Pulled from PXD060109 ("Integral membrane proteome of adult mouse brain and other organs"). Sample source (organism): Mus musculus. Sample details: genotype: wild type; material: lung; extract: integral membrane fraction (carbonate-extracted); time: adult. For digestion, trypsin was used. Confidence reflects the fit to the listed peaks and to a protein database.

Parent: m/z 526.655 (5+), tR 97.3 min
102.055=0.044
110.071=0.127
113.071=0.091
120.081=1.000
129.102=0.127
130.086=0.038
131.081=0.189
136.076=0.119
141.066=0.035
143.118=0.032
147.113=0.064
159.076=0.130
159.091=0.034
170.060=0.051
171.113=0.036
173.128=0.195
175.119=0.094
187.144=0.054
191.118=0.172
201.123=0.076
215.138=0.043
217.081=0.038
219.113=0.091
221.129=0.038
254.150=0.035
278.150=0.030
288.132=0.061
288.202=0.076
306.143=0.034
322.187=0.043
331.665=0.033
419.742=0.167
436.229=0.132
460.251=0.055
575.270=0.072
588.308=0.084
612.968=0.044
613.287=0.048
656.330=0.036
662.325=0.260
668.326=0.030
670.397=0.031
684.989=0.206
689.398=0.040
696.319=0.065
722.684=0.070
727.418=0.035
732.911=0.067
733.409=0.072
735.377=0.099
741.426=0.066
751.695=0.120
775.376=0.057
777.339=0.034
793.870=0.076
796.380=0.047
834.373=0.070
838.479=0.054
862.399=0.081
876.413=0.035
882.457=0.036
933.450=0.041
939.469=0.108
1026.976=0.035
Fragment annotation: 102.055 -> imm. E, 110.071 -> imm. H, 120.081 -> imm. F, 131.081 -> a2, 141.066 -> b2-H2O, 159.076 -> b2, 173.128 -> internal SL-CO, 175.119 -> y1, 191.118 -> internal FA-CO, 201.123 -> internal SL, 217.081 -> internal SE, 219.113 -> internal FA, 278.150 -> a3, 288.132 -> b3-H2O, 306.143 -> b3, 322.187 -> y2, 331.665 -> y5²⁺, 436.229 -> y3, 575.270 -> y13³⁺, 612.968 -> y14³⁺, 662.325 -> y5, 684.989 -> y16³⁺, 722.684 -> y17³⁺, 751.695 -> y18³⁺, 775.376 -> y19³⁺, 793.870 -> y12²⁺, 834.373 -> y6, 862.399 -> y13²⁺, 933.450 -> y7, 1026.976 -> y16²⁺
Peptide: GTFASLSELHC[Carbamidomethyl]DKLHVD[Carbamidomethyl]PENFR (50%); GTFASLSELHC[Carbamidomethyl]DKLH[Carbamidomethyl]VDPENFR (15%); GTFASLSELHC[Carbamidomethyl]DK[Carbamidomethyl]LHVDPENFR (10%); other (25%)
The site of the modification is ambiguous.
Neutral mass: 2628.239 Da